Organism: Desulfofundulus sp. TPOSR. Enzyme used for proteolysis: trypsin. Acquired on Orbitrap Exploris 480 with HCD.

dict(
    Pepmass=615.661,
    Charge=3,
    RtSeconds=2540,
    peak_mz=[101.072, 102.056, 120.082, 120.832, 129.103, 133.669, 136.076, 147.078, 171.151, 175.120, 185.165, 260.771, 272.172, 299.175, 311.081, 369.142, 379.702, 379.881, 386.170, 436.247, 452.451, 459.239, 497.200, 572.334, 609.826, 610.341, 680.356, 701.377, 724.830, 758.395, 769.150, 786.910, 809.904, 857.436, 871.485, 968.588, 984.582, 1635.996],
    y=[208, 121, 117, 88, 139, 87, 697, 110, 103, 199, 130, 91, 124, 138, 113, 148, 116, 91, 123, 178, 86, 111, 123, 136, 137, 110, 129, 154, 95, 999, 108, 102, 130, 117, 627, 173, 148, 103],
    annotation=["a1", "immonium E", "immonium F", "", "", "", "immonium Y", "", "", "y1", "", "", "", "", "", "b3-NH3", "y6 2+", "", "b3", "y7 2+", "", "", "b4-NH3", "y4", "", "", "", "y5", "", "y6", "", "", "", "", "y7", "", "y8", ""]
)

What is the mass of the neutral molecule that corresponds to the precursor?
The calculation (m/z − 1.00728) × 3 returns 1843.961 Da.

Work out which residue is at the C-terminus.
Arginine (R)

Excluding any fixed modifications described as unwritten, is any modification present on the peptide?
No modifications to list.

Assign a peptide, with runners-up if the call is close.
QEQQLAYLIGELHFR (prob. 0.99)